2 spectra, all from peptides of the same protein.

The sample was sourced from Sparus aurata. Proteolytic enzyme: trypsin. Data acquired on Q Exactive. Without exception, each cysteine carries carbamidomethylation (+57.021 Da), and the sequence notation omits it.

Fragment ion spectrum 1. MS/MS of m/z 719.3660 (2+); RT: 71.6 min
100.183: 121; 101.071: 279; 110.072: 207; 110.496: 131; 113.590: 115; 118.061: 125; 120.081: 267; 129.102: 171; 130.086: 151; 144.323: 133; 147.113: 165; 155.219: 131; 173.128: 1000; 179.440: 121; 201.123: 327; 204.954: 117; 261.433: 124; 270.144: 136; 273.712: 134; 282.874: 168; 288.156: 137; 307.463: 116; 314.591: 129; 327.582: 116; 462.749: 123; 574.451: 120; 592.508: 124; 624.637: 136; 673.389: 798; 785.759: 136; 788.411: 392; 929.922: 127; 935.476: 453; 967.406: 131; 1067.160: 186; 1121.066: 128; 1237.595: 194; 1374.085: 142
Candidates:
1. SLSSQFDPNTLTK - confident
Ions assigned: 101.071: imm(Q); 120.081: imm(F); 129.102: y1-H2O; 130.086: y1-NH3; 147.113: y1; 173.128: a2; 201.123: b2; 270.144: b3-H2O; 288.156: b3; 673.389: y6; 788.411: y7; 935.476: y8; 1237.595: y11

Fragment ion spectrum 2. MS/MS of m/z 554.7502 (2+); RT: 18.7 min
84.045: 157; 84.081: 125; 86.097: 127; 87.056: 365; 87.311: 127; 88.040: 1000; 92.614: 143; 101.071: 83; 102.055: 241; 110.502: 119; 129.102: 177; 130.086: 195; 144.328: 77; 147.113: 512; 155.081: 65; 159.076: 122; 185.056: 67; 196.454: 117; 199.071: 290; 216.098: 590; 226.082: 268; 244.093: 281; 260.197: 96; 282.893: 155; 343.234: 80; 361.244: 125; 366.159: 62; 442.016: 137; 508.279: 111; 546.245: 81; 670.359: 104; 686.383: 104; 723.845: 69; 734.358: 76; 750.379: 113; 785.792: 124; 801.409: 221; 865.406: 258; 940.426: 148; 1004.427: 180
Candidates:
1. NEDNQM(ox)TLK - confident
Ions assigned: 84.045: imm(E-H2O); 84.081: imm(K-NH3); 86.097: imm(L/I); 87.056: a1; 88.040: imm(D); 101.071: imm(Q); 102.055: imm(E); 129.102: y1-H2O; 130.086: y1-NH3; 147.113: y1; 216.098: a2; 226.082: b2-H2O; 244.093: b2; 260.197: y2; 343.234: y3-H2O; 361.244: y3; 508.279: y4; 546.245: precursor-NH3(2+); 686.383: y6-CH4SO; 750.379: y6; 801.409: y7-CH4SO; 865.406: y7

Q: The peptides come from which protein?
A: Phosphoinositide phospholipase C (PLCD1, A0A671XDQ2).

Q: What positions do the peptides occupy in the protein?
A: NEDNQMTLK (182-190), SLSSQFDPNTLTK (669-681).

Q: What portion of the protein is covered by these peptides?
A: The peptides cover 22 of the 818 residues, i.e. 3%.